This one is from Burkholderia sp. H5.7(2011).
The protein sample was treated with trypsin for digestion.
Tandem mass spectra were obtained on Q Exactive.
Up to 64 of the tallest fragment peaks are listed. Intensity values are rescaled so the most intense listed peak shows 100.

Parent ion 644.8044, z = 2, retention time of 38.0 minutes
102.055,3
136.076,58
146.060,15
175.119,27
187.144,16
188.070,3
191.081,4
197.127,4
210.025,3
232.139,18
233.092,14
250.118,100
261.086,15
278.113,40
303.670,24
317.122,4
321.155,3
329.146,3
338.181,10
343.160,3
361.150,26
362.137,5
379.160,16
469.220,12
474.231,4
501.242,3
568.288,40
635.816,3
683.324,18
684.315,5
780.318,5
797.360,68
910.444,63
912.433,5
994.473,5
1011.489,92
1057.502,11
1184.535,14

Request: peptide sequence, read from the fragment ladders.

The precursor appears at m/z 644.8044 with charge 2+; its neutral mass is 1287.594 Da.

y fragments, read from the C-terminus, starting with one water and one proton (19.018):
y1 175.119: +156.101 = R
y2 338.181: +163.062 = Y
y3 469.220: +131.039 = M
y4 568.288: +99.068 = V
y6 797.360: +229.072 = maybe D + N; order not shown
y7 910.444: +113.084 = L/I
y8 1011.489: +101.045 = T
Last y ion to MH+: 277.11 = maybe N + Y; order not shown

The b ladder begins at 1.007 (a proton) and is read from the N-terminus:
b2 278.113: +277.106 = maybe N + Y; order not shown
b3 379.160: +101.047 = T

What the steps support is [277.106]TL[229.072]VMYR; they leave the rest open. Any L could be I.

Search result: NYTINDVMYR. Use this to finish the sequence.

277.106 = NY (calculated 277.106)
229.072 = ND (calculated 229.070)
Its calculated mass is 1287.592 Da, and the precursor gives 1287.594.

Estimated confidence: very high, 99%
Peak annotations: 250.118 -> a2, 1011.489 -> y8, 797.360 -> y6, 910.444 -> y7, 136.076 -> Imm-Y, 278.113 -> b2, 568.288 -> y4, 175.119 -> y1, 361.150 -> b3-H2O, 379.160 -> b3, 261.086 -> b2-NH3, 469.220 -> y3, 338.181 -> y2, 362.137 -> b3-NH3, 994.473 -> y8-NH3, 474.231 -> b4-H2O, 329.146 -> int NDV, 321.155 -> y2-NH3, 343.160 -> int IND